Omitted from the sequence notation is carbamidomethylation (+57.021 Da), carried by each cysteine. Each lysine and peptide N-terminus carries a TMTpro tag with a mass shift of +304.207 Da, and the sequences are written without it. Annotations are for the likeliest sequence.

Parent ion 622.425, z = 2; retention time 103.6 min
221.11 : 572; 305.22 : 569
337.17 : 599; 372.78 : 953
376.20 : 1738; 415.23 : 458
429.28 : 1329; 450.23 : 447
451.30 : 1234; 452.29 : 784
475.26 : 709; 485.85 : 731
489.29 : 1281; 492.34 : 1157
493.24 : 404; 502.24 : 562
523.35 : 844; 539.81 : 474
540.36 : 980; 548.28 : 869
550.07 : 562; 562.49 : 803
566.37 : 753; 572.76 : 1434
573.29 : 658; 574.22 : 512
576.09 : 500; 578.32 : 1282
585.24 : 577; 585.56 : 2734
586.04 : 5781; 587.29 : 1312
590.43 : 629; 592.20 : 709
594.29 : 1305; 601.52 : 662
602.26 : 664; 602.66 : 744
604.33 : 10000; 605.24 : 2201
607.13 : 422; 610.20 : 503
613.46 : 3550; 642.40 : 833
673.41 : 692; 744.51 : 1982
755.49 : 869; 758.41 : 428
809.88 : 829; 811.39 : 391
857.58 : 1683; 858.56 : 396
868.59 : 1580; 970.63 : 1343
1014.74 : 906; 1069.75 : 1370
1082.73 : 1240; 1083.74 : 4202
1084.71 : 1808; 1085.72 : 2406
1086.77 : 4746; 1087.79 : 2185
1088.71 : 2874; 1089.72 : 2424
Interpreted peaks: 642.40 (y6); 755.49 (y7); 868.59 (y8); 376.20 (b1); 489.29 (b2); 673.41 (b4); 744.51 (b5); 857.58 (b6); 970.63 (b7); 1069.75 (b8); 613.46 (precursor-18(2+)); 858.56 (b6 M+1)
Ranking:
1) ALLAALLVR - very high, 99%
Mods: only the fixed ones
Formula: C52[13C]7H107N13[15N]2O13
Calculated monoisotopic mass: 1242.8348 Da
Matched intensity: 19%
Bonds covered: 8 of 8
Organism: Streptomyces formicae
Residues the ladder does not order: none

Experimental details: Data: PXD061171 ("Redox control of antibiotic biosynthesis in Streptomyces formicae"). Source species: Streptomyces formicae. Sample details: material: whole-cell biomass; medium: SFM agar; time: 5 days growth. The digest was prepared with trypsin. Which instrument and fragmentation? Orbitrap Eclipse and CID. Fragment m/z values are accurate only to about 0.5.